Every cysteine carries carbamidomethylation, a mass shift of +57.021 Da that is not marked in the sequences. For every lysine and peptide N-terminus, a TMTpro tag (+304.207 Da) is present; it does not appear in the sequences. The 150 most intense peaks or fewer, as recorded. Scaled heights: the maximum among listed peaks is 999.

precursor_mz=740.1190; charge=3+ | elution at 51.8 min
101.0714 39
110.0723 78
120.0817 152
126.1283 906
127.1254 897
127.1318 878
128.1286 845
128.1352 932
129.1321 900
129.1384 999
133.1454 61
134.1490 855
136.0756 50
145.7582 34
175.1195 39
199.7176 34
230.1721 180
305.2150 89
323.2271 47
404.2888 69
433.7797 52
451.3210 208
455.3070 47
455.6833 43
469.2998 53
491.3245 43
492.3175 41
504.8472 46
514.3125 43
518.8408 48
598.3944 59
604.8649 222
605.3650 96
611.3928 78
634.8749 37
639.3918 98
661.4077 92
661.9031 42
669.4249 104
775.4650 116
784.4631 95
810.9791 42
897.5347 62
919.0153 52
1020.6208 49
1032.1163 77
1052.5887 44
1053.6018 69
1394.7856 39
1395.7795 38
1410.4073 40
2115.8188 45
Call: KEAVGDLLDAFK - secure, 99%
Error: +7.3 ppm
Bonds covered: 9 of 11
Taxon: Mus musculus
Stretches of unproven order: K1-E2, G5-D6
Identified fragments: Imm-F (120.0817); reporter (126.1283); reporter (127.1254); reporter (127.1318); reporter (128.1286); reporter (128.1352); reporter (129.1321); reporter (129.1384); reporter (133.1454); reporter (134.1490); intact tag (305.2150); b2^2+ (433.7797); y1 (451.3210); b3^2+ (469.2998); b4^2+ (518.8408); y2 (598.3944); b6^2+ (604.8649); b6^2+ M+1 (605.3650); b7^2+ (661.4077); b7^2+ M+1 (661.9031); y3 (669.4249); b9^2+ (775.4650); y4 (784.4631); b10^2+ (810.9791); y5 (897.5347)

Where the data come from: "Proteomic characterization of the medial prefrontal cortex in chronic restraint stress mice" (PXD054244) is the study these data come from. The sample analysed here came from Mus musculus. Recorded for this sample: material: medial prefrontal cortex. The proteins had been digested by trypsin. Spectra were acquired on Orbitrap Fusion Lumos.